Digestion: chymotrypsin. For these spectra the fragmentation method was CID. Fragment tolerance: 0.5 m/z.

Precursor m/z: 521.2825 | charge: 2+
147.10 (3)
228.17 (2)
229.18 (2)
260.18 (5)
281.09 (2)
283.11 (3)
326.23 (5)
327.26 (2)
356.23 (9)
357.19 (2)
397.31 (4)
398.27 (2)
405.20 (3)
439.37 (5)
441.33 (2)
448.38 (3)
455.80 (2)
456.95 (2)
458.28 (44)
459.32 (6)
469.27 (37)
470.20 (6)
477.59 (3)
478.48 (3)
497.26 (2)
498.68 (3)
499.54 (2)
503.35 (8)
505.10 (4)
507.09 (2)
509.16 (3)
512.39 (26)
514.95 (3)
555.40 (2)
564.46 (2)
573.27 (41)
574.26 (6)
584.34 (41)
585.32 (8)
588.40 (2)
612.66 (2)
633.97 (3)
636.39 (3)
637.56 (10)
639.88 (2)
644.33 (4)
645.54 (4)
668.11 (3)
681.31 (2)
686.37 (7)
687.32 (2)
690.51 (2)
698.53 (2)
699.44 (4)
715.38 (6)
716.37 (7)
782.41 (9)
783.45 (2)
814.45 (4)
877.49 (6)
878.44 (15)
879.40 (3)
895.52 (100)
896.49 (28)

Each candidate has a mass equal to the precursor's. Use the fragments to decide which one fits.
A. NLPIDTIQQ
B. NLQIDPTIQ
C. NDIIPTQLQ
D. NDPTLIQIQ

The answer is B. b and y ions with a match: 4 for A, 13 for B, 6 for C and 6 for D.

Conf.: firm, 99%
Peak assignments: 895.52 = b8, 458.28 = y4, 573.27 = y5, 584.34 = b5, 469.27 = b4, 896.49 = b8 isotope, 512.39 = precursor-H2O²⁺, 878.44 = b8-NH3, 782.41 = b7, 356.23 = b3, 585.32 = b5 isotope, 686.37 = y6, 574.26 = y5 isotope, 459.32 = y4 isotope, 877.49 = b8-H2O, 470.20 = b4 isotope, 260.18 = y2, 814.45 = y7, 879.40 = b8-NH3 isotope, 147.10 = y1, 228.17 = b2, 687.32 = y6 isotope, 783.45 = b7 isotope, 357.19 = b3 isotope